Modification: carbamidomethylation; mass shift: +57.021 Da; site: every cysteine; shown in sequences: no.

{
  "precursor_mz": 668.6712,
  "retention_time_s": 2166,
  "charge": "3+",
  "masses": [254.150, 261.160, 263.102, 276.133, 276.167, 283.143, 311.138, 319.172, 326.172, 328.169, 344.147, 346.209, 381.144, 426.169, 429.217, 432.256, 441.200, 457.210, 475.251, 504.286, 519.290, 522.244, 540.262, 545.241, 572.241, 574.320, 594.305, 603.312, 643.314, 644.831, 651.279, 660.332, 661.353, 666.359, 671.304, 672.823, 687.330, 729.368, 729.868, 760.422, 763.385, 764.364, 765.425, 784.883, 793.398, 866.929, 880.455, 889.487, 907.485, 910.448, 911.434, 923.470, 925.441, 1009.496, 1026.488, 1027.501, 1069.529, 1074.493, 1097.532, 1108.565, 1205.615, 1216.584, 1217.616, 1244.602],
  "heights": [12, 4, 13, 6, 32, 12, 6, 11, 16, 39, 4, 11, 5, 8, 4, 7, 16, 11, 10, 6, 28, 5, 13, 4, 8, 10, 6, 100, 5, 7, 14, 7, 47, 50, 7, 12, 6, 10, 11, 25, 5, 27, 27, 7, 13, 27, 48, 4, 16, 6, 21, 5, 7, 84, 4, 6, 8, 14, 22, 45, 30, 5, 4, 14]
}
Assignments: 346.209 (y4) | 475.251 (y5) | 574.320 (y6) | 661.353 (y7) | 760.422 (y8) | 907.485 (y9) | 1216.584 (y12) | 672.823 (y14(2+)) | 729.368 (y15(2+)) | 793.398 (y16(2+)) | 866.929 (y17(2+)) | 923.470 (y18(2+)) | 925.441 (b9) | 1026.488 (b10) | 1097.532 (b11) | 1244.602 (b12) | 889.487 (y9-H2O) | 784.883 (y16-NH3(2+)) | 254.150 (b3-H2O) | 1069.529 (a11) | 729.868 (y15(2+) isotope)
Candidate sequences:
  GTIFQLGADTAFVSVEGAAK + a sodium ion in place of a proton (+21.982 Da) (site open) [90%]
Protein match: Ribosomal protein S1 family protein (MXAN_3559, Q1D6H1)
Residues: 80-99
Protein's organism: Myxococcus xanthus

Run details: The origin of the sample is Myxococcus xanthus DK 1622. Experimental condition: strain: DK1622 background; material: cells. Enzyme used for proteolysis: trypsin. Acquisition details: instrument Orbitrap Exploris 480, fragmentation HCD.